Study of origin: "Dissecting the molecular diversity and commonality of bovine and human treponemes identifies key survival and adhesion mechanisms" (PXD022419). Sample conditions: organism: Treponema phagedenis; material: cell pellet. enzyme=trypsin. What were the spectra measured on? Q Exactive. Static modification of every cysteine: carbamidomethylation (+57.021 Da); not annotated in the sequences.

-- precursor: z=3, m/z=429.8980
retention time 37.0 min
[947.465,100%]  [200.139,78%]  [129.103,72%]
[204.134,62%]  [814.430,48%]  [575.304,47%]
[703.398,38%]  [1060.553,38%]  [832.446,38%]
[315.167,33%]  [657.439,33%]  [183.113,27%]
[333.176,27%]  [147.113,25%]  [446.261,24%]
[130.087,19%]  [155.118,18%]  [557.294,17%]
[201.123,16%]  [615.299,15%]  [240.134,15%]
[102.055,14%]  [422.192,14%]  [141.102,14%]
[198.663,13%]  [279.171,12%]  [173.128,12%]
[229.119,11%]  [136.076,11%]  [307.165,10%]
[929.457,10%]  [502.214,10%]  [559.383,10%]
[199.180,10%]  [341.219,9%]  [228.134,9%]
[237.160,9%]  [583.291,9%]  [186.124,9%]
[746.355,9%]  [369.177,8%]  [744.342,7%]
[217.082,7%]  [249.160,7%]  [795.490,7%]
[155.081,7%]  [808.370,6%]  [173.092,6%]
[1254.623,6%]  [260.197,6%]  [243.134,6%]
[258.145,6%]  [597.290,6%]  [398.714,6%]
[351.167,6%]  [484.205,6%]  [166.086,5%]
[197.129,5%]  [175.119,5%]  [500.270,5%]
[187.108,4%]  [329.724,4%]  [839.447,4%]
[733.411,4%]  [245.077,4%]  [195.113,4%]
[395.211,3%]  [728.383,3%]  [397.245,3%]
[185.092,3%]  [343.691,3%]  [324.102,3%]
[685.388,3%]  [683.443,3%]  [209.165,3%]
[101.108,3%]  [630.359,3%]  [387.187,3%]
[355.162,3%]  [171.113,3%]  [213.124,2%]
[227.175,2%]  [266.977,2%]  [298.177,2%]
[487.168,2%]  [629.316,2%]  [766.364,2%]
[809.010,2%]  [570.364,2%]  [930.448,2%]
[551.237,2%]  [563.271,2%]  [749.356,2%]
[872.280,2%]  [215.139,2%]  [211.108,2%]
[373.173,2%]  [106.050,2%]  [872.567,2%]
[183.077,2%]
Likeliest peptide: NLLDEKEIEGK
Conf.: secure
Alternative assignments: none in contention
Precursor error: +0.3 ppm
Share of listed intensity explained: 69%
Cleavages seen: 9 of 10
Protein: PTS sugar transporter subunit IIB (FUT82_11200, A0A0B7GUK2)
Position in protein: 78-88
Labelled peaks: y1 at 147.113, y2 at 204.134, y3 at 333.176, y4 at 446.261, y5 at 575.304, y6 at 703.398, y7 at 832.446, y8 at 947.465, y9 at 1060.553, b2 at 228.134, b3 at 341.219, y1-H2O at 129.103, y1-NH3 at 130.087, y2-H2O at 186.124, y2-NH3 at 187.108, y3-H2O at 315.167, y5-H2O at 557.294, y6-H2O at 685.388, y6-NH3++ at 343.691, y7-H2O at 814.430, y8-H2O at 929.457, y8-NH3 at 930.448, b2-NH3 at 211.108, a2 at 200.139, internal-LL-CO at 199.180, internal-LD-CO at 201.123, internal-EI-CO at 215.139, internal-DE-CO at 217.082, internal-LL at 227.175, internal-LD at 229.119, internal-EK-H2O at 240.134, internal-EI at 243.134, internal-DE at 245.077, internal-EK at 258.145, internal-DEK-H2O at 355.162, internal-EKE-H2O at 369.177, internal-DEK at 373.173, internal-EKE at 387.187, internal-EKEI at 500.270, internal-DEKE at 502.214, Imm-K at 101.108, Imm-E at 102.055